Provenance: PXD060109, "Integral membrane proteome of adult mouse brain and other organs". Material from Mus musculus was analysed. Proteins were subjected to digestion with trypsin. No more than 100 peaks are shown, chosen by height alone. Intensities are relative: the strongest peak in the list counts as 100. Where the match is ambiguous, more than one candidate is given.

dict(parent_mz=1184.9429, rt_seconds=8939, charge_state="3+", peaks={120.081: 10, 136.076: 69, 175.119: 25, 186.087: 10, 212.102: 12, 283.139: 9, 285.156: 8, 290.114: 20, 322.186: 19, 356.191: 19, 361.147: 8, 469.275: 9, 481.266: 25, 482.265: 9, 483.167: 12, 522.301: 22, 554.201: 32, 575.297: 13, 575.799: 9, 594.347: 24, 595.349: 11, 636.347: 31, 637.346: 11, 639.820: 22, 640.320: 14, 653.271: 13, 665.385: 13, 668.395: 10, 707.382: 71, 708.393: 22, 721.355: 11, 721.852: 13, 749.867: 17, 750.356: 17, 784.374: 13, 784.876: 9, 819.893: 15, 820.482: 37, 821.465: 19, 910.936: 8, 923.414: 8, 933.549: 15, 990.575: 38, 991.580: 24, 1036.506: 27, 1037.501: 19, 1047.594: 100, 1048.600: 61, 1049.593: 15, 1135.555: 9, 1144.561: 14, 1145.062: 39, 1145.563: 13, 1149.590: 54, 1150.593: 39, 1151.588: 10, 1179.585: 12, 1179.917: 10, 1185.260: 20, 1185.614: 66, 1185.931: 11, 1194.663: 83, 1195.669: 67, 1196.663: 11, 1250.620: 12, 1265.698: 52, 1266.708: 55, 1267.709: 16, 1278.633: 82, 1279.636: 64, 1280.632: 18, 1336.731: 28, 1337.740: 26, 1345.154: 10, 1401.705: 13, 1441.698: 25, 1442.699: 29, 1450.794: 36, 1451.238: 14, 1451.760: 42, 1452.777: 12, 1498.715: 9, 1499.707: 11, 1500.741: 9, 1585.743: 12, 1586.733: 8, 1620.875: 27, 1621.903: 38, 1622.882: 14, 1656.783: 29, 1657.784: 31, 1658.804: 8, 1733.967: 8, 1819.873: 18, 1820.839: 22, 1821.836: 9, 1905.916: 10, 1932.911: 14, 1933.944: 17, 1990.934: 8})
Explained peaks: 120.081 Imm-F, 136.076 Imm-Y, 175.119 y1, 186.087 internal NA, 285.156 internal GLN, 322.186 y2, 356.191 internal GLNA, 522.301 y4, 575.297 b10++, 575.799 b10++ 13C, 636.347 y5, 637.346 y5 13C, 639.820 b11++, 640.320 b11++ 13C, 653.271 b6, 707.382 y6, 721.355 b12++, 721.852 b12++ 13C, 749.867 b13++, 784.374 b14-H2O++, 784.876 b14-H2O++ 13C, 819.893 b15-H2O++, 923.414 b8, 933.549 y8, 990.575 y9, 991.580 y9 13C, 1036.506 b9, 1037.501 b9 13C, 1047.594 y10, 1048.600 y10 13C, 1135.555 b21-H2O++, 1144.561 b21++, 1149.590 b10, 1150.593 b10 13C, 1151.588 b10 13C2, 1194.663 y11, 1195.669 y11 13C, 1196.663 y11 13C2, 1265.698 y12, 1266.708 y12 13C, 1267.709 y12 13C2, 1278.633 b11, 1279.636 b11 13C, 1280.632 b11 13C2, 1336.731 y13, 1337.740 y13 13C, 1441.698 b12, 1442.699 b12 13C, 1450.794 y14, 1498.715 b13, 1499.707 b13 13C, 1585.743 b14, 1586.733 b14 13C, 1620.875 y16, 1656.783 b15, 1657.784 b15 13C, 1733.967 y17, 1819.873 b16, 1932.911 b17
Putative peptide: (pyro)-QLPESDRNLLEYGSAYIGLNAAFGGLIANSLFR
How sure: almost certain
PTMs: cyclisation to pyroglutamate on the N-terminus; Mass error: +0.6 ppm; Intensity explained: 69%; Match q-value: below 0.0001; Species: Mus musculus; Measured neutral mass: 3551.807 Da